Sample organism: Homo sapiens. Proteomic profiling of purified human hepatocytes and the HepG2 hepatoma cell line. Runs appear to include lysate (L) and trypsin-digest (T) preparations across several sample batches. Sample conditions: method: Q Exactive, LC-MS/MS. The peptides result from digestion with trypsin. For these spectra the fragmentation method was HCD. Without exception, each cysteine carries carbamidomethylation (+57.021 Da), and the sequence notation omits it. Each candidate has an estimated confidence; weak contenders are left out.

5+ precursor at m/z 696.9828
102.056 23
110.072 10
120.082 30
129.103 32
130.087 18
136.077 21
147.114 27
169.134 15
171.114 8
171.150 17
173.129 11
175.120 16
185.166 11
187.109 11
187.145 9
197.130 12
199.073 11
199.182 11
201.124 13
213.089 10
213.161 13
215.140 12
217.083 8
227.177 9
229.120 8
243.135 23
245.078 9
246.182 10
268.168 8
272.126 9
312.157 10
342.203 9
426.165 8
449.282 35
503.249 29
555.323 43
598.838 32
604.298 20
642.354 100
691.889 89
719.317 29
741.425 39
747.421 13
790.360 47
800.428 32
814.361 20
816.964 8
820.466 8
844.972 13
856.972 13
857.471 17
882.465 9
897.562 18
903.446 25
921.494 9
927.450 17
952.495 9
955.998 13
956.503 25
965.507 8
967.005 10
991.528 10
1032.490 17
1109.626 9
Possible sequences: {"IGPVEVESALAEHPAVLESAVVSSPDPIRGEVVK": "90%"}
PTMs: none
Chemical formula: C154H254N40O51
Error: +7.6 ppm
Matched intensity: 67%
Organism: Homo sapiens
Neutral mass: 3479.878 Da
Stretches of unproven order: I1-G2, V4-A9, L10-V16, S19-A20, P25-D26, P27-E31
Identified fragments: 642.354 = y(12)++, 691.889 = y(13)++, 555.323 = y(10)++, 741.425 = y(14)++, 449.282 = y(8)++, 598.838 = y(11)++, 129.103 = y(1)-H2O, 800.428 = b(16)++, 147.114 = y(1), 956.503 = b(19)-H2O++ isotope, 102.056 = immonium E, 243.135 = internal-LE, 130.087 = y(1)-NH3, 897.562 = y(8), 857.471 = b(17)++ isotope, 169.134 = internal-PV-CO, 213.161 = internal-VL, 856.972 = b(17)++, 201.124 = internal-VE-CO, 955.998 = b(19)-H2O++, 215.140 = internal-LE-CO, 197.130 = internal-PV, 185.166 = internal-VL-CO, 173.129 = y(3)++, 187.109 = internal-VS, 199.073 = internal-ES-H2O, 246.182 = y(2), 213.089 = internal-PD, 110.072 = immonium H, 991.528 = b(20)-H2O++, 921.494 = b(18)++, 342.203 = internal-VLE, 272.126 = internal-SSP, 1109.626 = y(10), 882.465 = b(9), 820.466 = y(16)++, 268.168 = b(3), 217.083 = internal-ES, 171.114 = b(2), 229.120 = internal-VE